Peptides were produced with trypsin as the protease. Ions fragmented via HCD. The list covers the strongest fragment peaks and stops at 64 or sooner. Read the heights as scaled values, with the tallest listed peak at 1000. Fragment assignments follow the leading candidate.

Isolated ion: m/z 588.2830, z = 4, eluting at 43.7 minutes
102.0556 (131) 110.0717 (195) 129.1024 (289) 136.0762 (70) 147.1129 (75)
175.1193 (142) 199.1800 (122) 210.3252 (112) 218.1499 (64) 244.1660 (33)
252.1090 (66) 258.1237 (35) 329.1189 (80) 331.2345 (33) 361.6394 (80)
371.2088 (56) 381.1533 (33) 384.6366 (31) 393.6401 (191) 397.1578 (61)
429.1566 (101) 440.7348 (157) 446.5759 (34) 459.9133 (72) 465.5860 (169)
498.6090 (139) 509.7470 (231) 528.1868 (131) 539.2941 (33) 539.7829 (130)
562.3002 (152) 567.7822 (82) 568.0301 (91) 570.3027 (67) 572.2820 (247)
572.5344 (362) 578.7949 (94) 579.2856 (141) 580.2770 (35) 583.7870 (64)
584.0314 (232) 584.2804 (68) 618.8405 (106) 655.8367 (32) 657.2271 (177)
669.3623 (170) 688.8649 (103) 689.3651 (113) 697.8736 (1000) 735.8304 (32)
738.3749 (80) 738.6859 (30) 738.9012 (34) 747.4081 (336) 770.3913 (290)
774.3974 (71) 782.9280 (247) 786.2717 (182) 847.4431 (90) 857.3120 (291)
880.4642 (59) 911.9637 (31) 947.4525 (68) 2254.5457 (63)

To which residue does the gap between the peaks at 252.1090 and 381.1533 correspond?
Observed 129.0443, residue mass 129.0426, matched to glutamate (E).

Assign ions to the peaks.
102.0556 -> immonium E, 110.0717 -> immonium H, 136.0762 -> immonium Y, 175.1193 -> y1, 252.1090 -> b2, 329.1189 -> b5^2+, 381.1533 -> b3, 384.6366 -> b6-18^2+, 393.6401 -> b6^2+, 429.1566 -> b7^2+, 440.7348 -> y6^2+, 446.5759 -> y10^3+, 465.5860 -> y11^3+, 498.6090 -> y12^3+, 528.1868 -> b4, 562.3002 -> y8^2+, 572.2820 -> y4-17, 583.7870 -> prec-18^4+, 584.0314 -> prec-17^4+, 584.2804 -> prec-17^4+ isotope, 618.8405 -> y9^2+, 657.2271 -> b5, 669.3623 -> y10^2+, 688.8649 -> y11-18^2+, 689.3651 -> y11-17^2+, 697.8736 -> y11^2+, 735.8304 -> b13^2+, 738.9012 -> y12-17^2+, 747.4081 -> y12^2+, 782.9280 -> y13^2+, 786.2717 -> b6, 847.4431 -> y14^2+, 857.3120 -> b7, 880.4642 -> y6, 911.9637 -> y15^2+

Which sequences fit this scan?
1. HNEM[Oxidation]EEAVGTIKDKYERER [99%]

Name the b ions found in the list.
b2, b3, b4, b5, b6, b7 and b13.

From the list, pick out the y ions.
y1, y6, y8, y9, y10, y11, y12, y13, y14 and y15.